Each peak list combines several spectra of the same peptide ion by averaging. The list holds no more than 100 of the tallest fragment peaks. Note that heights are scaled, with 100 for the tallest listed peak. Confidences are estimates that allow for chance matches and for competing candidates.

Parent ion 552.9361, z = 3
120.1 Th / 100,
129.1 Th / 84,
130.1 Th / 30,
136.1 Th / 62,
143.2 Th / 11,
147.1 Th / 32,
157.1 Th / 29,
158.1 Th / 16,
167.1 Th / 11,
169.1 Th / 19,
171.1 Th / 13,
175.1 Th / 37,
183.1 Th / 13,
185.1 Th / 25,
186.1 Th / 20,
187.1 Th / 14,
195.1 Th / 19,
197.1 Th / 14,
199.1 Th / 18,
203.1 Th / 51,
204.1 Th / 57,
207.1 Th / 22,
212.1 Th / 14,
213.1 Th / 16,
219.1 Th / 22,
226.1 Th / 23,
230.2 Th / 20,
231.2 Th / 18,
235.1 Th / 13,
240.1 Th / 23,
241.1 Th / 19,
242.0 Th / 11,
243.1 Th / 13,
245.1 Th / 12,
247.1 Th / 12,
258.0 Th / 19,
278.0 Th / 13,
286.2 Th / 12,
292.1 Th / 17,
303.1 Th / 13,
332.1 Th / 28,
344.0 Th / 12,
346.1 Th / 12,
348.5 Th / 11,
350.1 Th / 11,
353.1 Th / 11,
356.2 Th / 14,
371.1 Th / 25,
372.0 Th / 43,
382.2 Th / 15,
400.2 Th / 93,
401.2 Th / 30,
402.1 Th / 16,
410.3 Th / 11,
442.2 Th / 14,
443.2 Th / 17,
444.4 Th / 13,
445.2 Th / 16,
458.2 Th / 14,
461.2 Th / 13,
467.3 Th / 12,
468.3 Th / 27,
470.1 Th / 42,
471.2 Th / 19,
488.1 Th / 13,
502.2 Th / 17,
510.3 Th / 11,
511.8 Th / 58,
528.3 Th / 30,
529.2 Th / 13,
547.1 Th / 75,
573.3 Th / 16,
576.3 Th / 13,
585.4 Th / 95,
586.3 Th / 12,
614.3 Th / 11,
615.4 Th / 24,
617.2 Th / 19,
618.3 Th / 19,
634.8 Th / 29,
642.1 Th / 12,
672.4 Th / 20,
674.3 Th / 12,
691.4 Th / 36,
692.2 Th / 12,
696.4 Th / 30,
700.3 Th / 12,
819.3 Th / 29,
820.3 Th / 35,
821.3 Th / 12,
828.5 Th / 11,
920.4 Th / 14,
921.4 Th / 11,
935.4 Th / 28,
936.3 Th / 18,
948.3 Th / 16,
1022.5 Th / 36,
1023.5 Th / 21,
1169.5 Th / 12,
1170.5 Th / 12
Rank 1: QEMVFSDEYKPVGK
Confidence in the match: 99%
Modified residues: none
Chemical formula: C74H113N17O24S
Calculated mass: 1655.7865 Da
Intensity explained: 54%
Backbone bonds with an ion: 12 of 13
From protein: Indole-3-acetaldehyde oxidase (AO1, O23887)
Fragment assignments: F immonium = 120.1 | y1-18 = 129.1 | Y immonium = 136.1 | y1 = 147.1 | y2 = 204.1 | b2-18 = 240.1 | b2 = 258.0 | y3-17 = 286.2 | y3 = 303.1 | b3-18 = 371.1 | b3-17 = 372.0 | y4-18 = 382.2 | y4 = 400.2 | y4 iso1 = 401.2 | y8^2+ = 468.3 | b4-18 = 470.1 | b4 = 488.1 | y5-18 or y13^3+ = 510.3 | y9^2+ = 511.8 | y5 = 528.3 | y5 iso1 = 529.2 | precursor-18^3+ = 547.1 | y10^2+ = 585.4 | b5-18 = 617.2 | y11^2+ = 634.8 | y6 = 691.4 | y6 iso1 = 692.2 | y12^2+ = 700.3 | b7-18 = 819.3 | y7 = 820.3 | y7 iso1 = 821.3 | y8 = 935.4 | y8 iso1 = 936.3 | y9 = 1022.5 | y9 iso1 = 1023.5 | y10 = 1169.5

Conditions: The biological source of the sample is Zea mays. Fragment ions were generated by HCD. Fragment m/z values are accurate only to about 0.5.